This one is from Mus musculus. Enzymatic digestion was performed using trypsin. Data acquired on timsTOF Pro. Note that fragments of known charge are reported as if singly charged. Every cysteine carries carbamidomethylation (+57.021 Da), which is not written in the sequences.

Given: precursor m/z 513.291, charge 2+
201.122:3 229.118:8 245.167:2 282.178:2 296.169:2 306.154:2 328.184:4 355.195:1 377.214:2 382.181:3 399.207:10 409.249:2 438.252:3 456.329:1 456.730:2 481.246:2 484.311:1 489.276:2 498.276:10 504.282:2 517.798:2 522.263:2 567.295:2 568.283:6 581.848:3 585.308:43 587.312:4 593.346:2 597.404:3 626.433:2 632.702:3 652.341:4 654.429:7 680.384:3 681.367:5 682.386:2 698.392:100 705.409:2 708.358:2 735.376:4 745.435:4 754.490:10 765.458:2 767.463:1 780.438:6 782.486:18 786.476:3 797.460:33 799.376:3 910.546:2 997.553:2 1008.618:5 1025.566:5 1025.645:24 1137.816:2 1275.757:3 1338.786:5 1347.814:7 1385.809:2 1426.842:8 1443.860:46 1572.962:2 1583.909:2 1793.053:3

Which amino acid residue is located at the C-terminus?
Arginine, i.e. R.

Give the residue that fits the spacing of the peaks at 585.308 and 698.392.
Gap of 113.084 observed, consistent with residue mass 113.084 for leucine or isoleucine (L/I).

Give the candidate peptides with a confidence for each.
DLVLSVHSR
Reliability: 99%
Other contenders: -

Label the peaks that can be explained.
a2 201.122; b2 229.118; b3 328.184; y3-NH3 382.181; y3 399.207; y4-NH3 481.246; y4 498.276; precursor-H2O^2+ 504.282; y5-H2O 567.295; y5-NH3 568.283; y5 585.308; y6-H2O 680.384; y6-NH3 681.367; y6 698.392; y7-NH3 780.438; y7 797.460; y8 910.546; precursor 1025.566

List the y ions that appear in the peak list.
y3, y4, y5, y6, y7 and y8.

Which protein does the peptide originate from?
Spliceosome associated factor 3, U4/U6 recycling protein (Sart3, Q9JLI8), residues 363 to 371.

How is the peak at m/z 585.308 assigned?
mz=585.308; ion=y5; description=the last 5 residues (SVHSR), charge 1+